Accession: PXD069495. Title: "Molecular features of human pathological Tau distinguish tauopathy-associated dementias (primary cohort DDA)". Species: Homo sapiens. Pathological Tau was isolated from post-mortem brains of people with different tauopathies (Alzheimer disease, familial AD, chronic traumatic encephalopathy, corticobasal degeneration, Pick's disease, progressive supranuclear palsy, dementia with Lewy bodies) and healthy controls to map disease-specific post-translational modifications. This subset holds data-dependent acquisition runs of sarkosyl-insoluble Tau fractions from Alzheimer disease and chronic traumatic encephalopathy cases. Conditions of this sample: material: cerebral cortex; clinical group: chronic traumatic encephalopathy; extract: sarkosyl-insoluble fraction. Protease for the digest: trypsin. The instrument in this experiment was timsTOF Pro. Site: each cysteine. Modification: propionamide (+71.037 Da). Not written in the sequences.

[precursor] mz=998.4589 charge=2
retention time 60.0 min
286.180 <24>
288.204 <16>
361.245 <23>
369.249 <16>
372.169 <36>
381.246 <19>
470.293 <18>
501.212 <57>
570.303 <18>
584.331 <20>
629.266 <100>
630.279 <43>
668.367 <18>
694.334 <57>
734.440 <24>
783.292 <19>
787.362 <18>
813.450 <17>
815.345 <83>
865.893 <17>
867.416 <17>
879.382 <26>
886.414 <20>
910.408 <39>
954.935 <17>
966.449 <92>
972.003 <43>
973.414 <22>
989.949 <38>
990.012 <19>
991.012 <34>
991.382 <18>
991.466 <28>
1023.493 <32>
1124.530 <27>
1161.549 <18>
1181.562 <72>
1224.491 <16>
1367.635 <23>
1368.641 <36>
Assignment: SHFEQWGTLTDCVVM[Oxidation]R
Assignment confidence: 99%
Runners-up: none found
Molecular formula: C86H130N24O27S2 | Monoisotopic mass: 1994.8979 Da | Precursor error: +2.7 ppm | Explained intensity: 59% | Bonds covered: 10 of 15 | Observed mass: 1994.903 Da | Residues the ladder does not order: T10-D11, C12-R16
Interpreted peaks: 372.169 b3, 501.212 b4, 629.266 b5, 694.334 y5, 815.345 b6, 886.414 y14²⁺, 910.408 y7, 954.935 y15²⁺, 966.449 precursor-CH4SO²⁺, 973.414 b8, 989.949 precursor-NH3²⁺, 1023.493 y8, 1124.530 y9, 1181.562 y10, 1367.635 y11, 1368.641 y11 isotope